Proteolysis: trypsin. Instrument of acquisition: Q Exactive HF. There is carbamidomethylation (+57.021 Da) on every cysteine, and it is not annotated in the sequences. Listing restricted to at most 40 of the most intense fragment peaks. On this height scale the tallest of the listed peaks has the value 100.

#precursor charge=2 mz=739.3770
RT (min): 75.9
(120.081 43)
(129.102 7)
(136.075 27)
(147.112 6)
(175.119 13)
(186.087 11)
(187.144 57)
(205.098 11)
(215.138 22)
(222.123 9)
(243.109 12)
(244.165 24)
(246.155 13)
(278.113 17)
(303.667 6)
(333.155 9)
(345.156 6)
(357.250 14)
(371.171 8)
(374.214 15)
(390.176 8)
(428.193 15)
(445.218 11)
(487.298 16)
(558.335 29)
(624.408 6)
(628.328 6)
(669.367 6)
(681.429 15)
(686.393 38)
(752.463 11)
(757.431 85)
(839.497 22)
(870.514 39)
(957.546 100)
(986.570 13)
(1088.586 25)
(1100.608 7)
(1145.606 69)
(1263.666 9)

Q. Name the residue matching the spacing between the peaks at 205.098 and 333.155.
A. Spacing 128.057 -> glutamine (Q), residue mass 128.059.

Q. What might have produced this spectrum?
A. FGQGMSLAQALQAR
Match probability: 0.90

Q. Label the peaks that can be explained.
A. 120.081 = immonium F, 175.119 = y1, 186.087 = int GQ, 205.098 = b2, 243.109 = int GQG, 246.155 = y2, 333.155 = b3, 374.214 = y3, 390.176 = b4, 487.298 = y4, 558.335 = y5, 628.328 = y12-H2O++, 669.367 = y6-NH3, 686.393 = y6, 757.431 = y7, 870.514 = y8, 957.546 = y9, 1088.586 = y10, 1145.606 = y11

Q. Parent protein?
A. ATP-dependent DNA helicase (pcrA, A0AAX1K3J8), residues 669 to 682.

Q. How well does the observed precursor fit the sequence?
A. Error -7.6 ppm vs. calculated m/z 739.3826.

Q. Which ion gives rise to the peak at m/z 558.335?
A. m/z 558.335: y5, the last 5 residues (ALQAR), charge 1+.

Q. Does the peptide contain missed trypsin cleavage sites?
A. Zero missed sites.